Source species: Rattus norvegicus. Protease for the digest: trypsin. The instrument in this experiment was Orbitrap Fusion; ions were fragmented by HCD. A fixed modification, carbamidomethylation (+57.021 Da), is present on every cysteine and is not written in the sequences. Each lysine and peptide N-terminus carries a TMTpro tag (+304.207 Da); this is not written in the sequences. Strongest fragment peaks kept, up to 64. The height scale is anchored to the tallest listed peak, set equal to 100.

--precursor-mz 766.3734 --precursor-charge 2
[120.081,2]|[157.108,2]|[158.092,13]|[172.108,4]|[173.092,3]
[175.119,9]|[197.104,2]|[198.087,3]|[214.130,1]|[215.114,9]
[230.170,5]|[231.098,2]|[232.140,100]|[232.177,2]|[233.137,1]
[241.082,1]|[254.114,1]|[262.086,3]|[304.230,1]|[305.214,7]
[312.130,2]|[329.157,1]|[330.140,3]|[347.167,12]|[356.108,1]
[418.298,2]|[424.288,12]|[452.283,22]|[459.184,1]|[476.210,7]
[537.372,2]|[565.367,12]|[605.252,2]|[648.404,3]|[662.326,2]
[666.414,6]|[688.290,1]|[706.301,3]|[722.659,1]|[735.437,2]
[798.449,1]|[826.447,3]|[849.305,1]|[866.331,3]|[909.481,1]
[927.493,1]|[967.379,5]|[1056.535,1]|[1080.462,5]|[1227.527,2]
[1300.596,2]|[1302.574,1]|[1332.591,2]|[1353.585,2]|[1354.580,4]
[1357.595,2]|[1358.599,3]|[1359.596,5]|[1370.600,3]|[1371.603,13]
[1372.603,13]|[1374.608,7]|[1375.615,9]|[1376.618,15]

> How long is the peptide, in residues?
The peptide has 10 residues.

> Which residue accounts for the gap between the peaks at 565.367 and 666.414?
Observed difference: 101.047. Matching residue: threonine (T). Residue mass: 101.048.

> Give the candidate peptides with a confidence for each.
{"FLTCTEEDGR": "confident"}

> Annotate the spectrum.
175.119 -> y1 | 232.140 -> y2 | 347.167 -> y3 | 476.210 -> y4 | 605.252 -> y5 | 706.301 -> y6 | 866.331 -> y7 | 967.379 -> y8 | 1080.462 -> y9 | 452.283 -> b1 | 565.367 -> b2 | 666.414 -> b3 | 826.447 -> b4 | 927.493 -> b5 | 1056.535 -> b6 | 1300.596 -> b8 | 157.108 -> y1-H2O | 158.092 -> y1-NH3 | 214.130 -> y2-H2O | 215.114 -> y2-NH3 | 329.157 -> y3-H2O | 330.140 -> y3-NH3 | 459.184 -> y4-NH3 | 688.290 -> y6-H2O | 849.305 -> y7-NH3 | 648.404 -> b3-H2O | 909.481 -> b5-H2O | 424.288 -> a1 | 537.372 -> a2 | 798.449 -> a4 | 231.098 -> internal TE | 262.086 -> internal TC | 120.081 -> Imm-F | 305.214 -> tag ion

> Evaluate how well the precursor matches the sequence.
The m/z calculates to 766.3727, so the error is +0.9 ppm.

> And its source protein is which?
Phytanoyl-CoA hydroxylase-interacting protein-like (Phyhipl, Q6AYN4), residues 309 to 318 (shared; other genes: 1).